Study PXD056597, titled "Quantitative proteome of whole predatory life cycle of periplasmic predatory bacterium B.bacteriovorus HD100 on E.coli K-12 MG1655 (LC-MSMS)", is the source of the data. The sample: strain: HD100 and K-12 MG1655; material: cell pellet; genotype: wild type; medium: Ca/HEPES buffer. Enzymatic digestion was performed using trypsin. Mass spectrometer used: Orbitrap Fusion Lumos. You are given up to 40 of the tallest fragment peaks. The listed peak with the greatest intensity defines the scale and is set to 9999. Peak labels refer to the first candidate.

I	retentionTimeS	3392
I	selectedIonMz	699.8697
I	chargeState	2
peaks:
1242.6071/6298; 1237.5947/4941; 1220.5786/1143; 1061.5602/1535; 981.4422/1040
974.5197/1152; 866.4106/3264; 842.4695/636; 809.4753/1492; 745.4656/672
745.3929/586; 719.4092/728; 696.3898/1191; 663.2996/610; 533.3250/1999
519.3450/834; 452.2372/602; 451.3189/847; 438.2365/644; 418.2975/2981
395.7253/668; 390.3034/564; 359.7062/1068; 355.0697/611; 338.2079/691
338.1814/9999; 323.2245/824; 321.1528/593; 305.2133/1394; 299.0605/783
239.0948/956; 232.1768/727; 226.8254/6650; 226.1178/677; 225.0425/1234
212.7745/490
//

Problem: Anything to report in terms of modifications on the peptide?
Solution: Yes, as follows: a TMTpro tag on the N-terminus.

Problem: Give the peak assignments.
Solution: 305.2133 whole tag, 321.1528 y2-NH3, 338.1814 y2, 390.3034 a1, 418.2975 b1, 533.3250 b2, 696.3898 b3, 809.4753 b4, 866.4106 y6, 981.4422 y7, 1061.5602 b6

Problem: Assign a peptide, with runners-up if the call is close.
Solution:
1) [+304.2071]-IDYLHDYR	0.98

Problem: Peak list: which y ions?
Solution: y2, y6 and y7.

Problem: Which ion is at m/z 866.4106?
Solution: The ion observed at m/z 866.4106 is y6. It represents the last 6 residues (YLHDYR), charge 1+.